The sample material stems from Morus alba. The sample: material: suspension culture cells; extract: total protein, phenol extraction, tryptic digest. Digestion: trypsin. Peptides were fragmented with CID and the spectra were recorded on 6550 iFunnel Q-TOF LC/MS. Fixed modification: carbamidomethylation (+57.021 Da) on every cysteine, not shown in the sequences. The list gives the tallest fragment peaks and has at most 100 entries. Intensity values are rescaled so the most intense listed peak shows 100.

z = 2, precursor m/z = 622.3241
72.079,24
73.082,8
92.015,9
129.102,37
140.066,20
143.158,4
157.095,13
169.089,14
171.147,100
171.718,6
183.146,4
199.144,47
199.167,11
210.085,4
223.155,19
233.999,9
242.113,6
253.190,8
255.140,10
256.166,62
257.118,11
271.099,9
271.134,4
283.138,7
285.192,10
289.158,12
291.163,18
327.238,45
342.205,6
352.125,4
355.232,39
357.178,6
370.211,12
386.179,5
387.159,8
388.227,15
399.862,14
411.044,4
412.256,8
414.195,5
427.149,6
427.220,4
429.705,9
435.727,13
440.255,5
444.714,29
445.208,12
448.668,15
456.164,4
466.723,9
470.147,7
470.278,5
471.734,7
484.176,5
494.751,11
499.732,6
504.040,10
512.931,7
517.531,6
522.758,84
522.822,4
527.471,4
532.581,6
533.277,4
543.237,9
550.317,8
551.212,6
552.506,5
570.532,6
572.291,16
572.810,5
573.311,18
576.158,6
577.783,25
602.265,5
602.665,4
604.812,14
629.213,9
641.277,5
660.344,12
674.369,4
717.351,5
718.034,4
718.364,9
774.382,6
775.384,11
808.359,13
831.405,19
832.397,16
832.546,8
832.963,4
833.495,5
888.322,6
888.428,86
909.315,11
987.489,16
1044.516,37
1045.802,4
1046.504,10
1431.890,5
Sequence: VVGVGGGGSNAVNR picked at isotope +1
Certainty: highly likely
Precursor neutral mass: 1242.634 Da (M+1 peak)
Fragment annotation: 72.079 imm V, 129.102 internal VG-CO, 157.095 internal VG, 171.147 a2, 199.144 b2, 256.166 b3, 289.158 y2, 327.238 a4, 355.232 b4, 388.227 y3, 412.256 b5, 444.714 y10 2+, 522.758 y12 2+, 572.291 y13 2+, 573.311 y5, 660.344 y6, 717.351 y7, 774.382 y8, 775.384 y8 iso1, 831.405 y9, 888.428 y10, 987.489 y11, 1044.516 y12